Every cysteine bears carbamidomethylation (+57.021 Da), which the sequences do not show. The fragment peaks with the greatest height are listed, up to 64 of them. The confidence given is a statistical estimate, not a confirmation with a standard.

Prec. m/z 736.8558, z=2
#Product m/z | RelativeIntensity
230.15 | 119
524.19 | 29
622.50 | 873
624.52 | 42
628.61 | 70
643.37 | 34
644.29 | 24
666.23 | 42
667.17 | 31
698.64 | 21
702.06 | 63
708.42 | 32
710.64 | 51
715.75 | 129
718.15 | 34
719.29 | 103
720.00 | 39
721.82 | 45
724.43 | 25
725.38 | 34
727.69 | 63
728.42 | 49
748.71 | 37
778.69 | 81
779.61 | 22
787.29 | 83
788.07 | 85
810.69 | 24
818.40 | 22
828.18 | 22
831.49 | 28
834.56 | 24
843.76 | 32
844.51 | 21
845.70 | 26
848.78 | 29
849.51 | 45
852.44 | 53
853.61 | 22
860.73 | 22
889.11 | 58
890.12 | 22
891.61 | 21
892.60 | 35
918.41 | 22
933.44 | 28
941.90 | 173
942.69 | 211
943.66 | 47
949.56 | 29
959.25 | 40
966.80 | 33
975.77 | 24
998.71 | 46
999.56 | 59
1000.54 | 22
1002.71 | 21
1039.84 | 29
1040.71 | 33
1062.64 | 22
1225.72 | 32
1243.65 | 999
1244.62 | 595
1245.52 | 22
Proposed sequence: TQPFFNTIDFDK
Estimated probability: 0.90
Alternative assignments: -
Mods: none
Theoretical neutral mass: 1471.6983 Da
Mass error: -0.9 ppm
Intensity explained: 55%
Cleavages seen: 4 of 11
Observed mass: 1471.697 Da
Residues the ladder does not order: T1-Q2, P3-F4, N6-I8, D9-K12
Labelled peaks: y4 524.19; y7 852.44; y8 999.56; y10 1243.65; y10++ 622.50; b2 230.15; b8 949.56; y7-H2O 834.56; y10-H2O 1225.72; b7-H2O 818.40; y7 isotope 853.61; y8 isotope 1000.54; y10 isotope 1244.62

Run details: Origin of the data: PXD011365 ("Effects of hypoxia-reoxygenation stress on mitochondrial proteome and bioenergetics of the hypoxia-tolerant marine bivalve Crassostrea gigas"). Taxonomy: Magallana gigas. The proteins had been digested by trypsin. The fragment scans are low resolution (about ±0.5 m/z).